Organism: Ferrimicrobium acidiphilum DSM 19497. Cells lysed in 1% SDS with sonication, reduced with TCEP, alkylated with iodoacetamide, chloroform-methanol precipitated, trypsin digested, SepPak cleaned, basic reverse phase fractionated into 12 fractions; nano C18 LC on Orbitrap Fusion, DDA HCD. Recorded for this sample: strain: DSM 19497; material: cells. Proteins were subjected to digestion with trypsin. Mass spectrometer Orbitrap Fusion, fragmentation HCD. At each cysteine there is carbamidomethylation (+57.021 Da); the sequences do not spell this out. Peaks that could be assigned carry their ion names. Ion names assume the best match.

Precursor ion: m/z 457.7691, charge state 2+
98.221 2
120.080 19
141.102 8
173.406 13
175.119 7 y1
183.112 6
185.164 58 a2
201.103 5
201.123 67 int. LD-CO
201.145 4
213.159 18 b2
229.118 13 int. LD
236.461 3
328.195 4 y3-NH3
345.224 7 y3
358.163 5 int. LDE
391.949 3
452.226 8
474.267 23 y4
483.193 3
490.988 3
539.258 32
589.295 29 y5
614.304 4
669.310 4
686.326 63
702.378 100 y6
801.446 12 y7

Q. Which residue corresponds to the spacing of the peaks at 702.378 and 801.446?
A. Here the gap is 99.068, a match for valine (V) with its residue mass of 99.068.

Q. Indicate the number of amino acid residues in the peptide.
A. 8 residues in total.

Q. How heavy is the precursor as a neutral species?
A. A neutral mass of 913.524 Da follows from (m/z − 1.00728) × 2.

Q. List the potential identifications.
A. LVLDELGR (99%)

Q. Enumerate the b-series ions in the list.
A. b2.

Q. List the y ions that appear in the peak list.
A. y1, y3, y4, y5, y6 and y7.

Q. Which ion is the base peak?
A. The signal at m/z 702.378 is annotated y6: the last 6 residues (LDELGR), charge 1+.